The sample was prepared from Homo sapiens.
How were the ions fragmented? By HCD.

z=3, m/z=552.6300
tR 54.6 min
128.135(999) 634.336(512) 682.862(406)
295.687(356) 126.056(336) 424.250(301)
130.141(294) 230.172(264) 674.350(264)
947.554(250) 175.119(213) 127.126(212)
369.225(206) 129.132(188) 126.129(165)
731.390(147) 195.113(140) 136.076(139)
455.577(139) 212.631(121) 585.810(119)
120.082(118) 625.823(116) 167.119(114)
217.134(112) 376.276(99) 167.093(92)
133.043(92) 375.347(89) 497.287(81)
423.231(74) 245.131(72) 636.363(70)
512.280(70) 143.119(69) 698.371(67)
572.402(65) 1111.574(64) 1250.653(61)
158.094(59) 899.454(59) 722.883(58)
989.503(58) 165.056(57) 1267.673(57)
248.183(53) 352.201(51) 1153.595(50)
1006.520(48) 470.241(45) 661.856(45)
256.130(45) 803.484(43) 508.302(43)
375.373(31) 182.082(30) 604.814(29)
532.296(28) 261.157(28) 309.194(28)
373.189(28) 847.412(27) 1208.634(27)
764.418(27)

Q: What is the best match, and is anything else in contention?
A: PPPPPFQNQQRPPR
Posterior probability: 99%

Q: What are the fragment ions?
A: 175.12 -> y1+ | 369.23 -> y3+ | 512.28 -> y8++ | 585.81 -> y9++ | 1267.67 -> y10+ | 634.34 -> y10++ | 682.86 -> y11++ | 455.58 -> y11+++ | 731.39 -> y12++ | 195.11 -> b2+ | 158.09 -> y1-NH3+ | 352.20 -> y3-NH3+ | 508.30 -> y4-NH3+ | 636.36 -> y5-NH3+ | 764.42 -> y6-NH3+ | 1006.52 -> y8-NH3+ | 1153.60 -> y9-NH3+ | 625.82 -> y10-NH3++ | 674.35 -> y11-NH3++ | 722.88 -> y12-NH3++ | 167.12 -> a2+ | 373.19 -> internal-PFQ | 470.24 -> internal-PPFQ | 120.08 -> imm(F)